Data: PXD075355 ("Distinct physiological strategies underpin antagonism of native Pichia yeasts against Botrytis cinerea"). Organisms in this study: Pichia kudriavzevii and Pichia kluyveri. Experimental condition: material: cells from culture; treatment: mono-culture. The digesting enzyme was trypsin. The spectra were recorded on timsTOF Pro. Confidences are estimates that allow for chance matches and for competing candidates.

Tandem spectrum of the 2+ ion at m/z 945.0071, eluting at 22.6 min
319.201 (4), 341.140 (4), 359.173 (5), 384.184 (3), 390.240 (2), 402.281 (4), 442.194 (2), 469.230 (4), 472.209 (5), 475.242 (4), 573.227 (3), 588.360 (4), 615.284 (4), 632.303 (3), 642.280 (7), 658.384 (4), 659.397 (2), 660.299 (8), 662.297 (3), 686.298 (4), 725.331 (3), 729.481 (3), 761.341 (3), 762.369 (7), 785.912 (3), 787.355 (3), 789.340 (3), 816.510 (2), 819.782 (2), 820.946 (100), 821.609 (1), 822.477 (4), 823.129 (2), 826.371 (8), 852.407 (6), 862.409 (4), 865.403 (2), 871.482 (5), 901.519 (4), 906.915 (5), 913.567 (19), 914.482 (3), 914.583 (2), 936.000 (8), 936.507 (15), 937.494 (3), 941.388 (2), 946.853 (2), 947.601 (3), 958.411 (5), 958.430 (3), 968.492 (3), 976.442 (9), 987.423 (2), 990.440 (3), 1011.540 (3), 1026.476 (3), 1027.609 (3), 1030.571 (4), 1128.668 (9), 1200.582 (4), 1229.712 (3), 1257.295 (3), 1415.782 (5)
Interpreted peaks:
y3	319.20
y4	390.24
y7	729.48
y8	816.51
y9	913.57
y10	1027.61
y11	1128.67
y12	1229.71
y14	1415.78
y16^2	820.95
y17^2	871.48
b6	660.30
b7	761.34
b8	862.41
b9	976.44
b6-18	642.28
b9-18	958.43
a6	632.30
prec-18^2	936.00
prec-17^2	936.51
int(TPQD)	442.19
Call: FTPQDATTNPSLILAATK
ID confidence: 99%
Alternatives: n/a
PTMs: none
Molecular formula: C84H137N21O28
Monoisotopic mass: 1887.9942 Da
Share of listed intensity explained: 59%
Precursor neutral mass: 1888.000 Da